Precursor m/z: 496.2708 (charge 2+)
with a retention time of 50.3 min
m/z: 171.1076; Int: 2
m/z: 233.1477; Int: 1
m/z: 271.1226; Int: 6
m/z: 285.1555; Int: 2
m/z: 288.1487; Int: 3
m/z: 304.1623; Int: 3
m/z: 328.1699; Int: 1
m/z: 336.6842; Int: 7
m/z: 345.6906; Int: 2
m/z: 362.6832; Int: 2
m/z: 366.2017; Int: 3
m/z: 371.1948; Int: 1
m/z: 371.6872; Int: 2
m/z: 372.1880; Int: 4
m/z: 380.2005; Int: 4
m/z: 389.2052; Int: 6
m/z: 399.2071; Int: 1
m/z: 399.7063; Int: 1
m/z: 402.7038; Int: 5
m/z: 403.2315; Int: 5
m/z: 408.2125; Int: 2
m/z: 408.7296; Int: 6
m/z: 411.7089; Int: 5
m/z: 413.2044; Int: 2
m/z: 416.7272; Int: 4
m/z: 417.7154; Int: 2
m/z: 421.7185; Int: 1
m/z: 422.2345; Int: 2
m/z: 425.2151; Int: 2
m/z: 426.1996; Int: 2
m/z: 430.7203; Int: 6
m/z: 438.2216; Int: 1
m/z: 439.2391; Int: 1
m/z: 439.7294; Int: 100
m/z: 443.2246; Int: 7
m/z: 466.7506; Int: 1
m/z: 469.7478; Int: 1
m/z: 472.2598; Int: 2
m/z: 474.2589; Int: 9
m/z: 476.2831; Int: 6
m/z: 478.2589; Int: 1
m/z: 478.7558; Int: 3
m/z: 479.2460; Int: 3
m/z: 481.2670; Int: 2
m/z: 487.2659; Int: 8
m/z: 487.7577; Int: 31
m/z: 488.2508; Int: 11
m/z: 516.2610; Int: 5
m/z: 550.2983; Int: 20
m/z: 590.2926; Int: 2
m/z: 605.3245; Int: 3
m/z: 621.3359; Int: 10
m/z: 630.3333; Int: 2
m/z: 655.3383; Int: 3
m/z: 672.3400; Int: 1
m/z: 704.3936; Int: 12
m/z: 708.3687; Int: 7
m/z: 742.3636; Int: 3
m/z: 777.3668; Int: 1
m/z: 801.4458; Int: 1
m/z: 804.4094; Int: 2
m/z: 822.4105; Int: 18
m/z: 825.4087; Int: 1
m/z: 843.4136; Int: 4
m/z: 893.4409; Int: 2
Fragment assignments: 233.1477 (y_2), 476.2831 (y_4), 605.3245 (y_5), 704.3936 (y_6), 288.1487 (b_2), 516.2610 (b_4), 336.6842 (b_5^2+), 380.2005 (b_6^2+), 430.7203 (b_7^2+), 422.2345 (y_7-NH3^2+), 271.1226 (b_2-NH3), 655.3383 (b_5-NH3), 328.1699 (b_5-NH3^2+), 742.3636 (b_6-NH3), 371.1948 (b_6-H2O^2+), 371.6872 (b_6-NH3^2+), 843.4136 (b_7-NH3), 421.7185 (b_7-H2O^2+), 487.2659 (precursor-H2O^2+), 487.7577 (precursor-NH3^2+)
Suggested sequence: MRVERSTL, probability 99%
Mass error: -1.0 ppm
Explained intensity: 29%
Bonds covered: 6 of 7
From protein: Zinc finger matrin-type protein 2 (ZMAT2, Q96NC0)
Protein's organism: Homo sapiens
Precursor neutral mass: 990.527 Da
Residues the ladder does not order: M1-R2
Probable second peptide in the scan: VANSAFVER (2+, m/z 496.76): 285.1555 (b_3), 304.1623 (y_2), 372.1880 (b_4), 403.2315 (y_3), 443.2246 (b_5), 550.2983 (y_4), 590.2926 (b_6), 621.3359 (y_5), 708.3687 (y_6), 822.4105 (y_7)

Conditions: The sample was obtained from Homo sapiens. The sample: material: peripheral blood mononuclear cells; clinical group: acute myeloid leukemia; extract: HLA-bound peptides (immunoprecipitation). The samples were not digested with a protease. Fragment ions were generated by CID.